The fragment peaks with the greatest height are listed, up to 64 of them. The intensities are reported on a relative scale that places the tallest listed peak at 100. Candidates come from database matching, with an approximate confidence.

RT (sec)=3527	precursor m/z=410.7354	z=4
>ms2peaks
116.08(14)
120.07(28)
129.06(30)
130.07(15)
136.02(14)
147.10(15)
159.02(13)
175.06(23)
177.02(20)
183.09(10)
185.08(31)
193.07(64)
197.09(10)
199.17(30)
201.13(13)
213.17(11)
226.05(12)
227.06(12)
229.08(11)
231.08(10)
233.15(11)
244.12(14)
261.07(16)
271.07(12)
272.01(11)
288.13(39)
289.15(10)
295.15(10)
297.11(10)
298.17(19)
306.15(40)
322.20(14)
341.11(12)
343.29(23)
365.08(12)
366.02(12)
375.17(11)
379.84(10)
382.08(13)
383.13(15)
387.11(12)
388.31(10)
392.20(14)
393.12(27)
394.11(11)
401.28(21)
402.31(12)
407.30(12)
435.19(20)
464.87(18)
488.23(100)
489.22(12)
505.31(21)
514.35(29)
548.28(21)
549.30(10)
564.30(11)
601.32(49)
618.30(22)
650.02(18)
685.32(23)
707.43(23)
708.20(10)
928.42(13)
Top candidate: LIDD(+57.02)VVDKHILFR (60%); alternatively LID(+57.02)DVVDKHILFR (20%); alternatively something else (20%)
Localization is not certain.
Measured neutral mass: 1638.912 Da
Ion assignments for the first candidate: {"175.06": "y1", "322.20": "y2", "435.19": "y3", "548.28": "y4", "685.32": "y5", "407.30": "y6²⁺", "928.42": "y7", "464.87": "y7²⁺", "514.35": "y8²⁺", "564.30": "y9²⁺", "650.02": "y10²⁺", "707.43": "y11²⁺", "199.17": "a2", "343.29": "y5²⁺ or y8³⁺", "120.07": "imm F", "549.30": "y4 isotope"}

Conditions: The biological material was derived from Exaiptasia diaphana. Proteins were subjected to digestion with trypsin. Mass spectrometer Orbitrap Fusion Lumos, fragmentation HCD. Expect fragment mass errors of up to 0.5 m/z.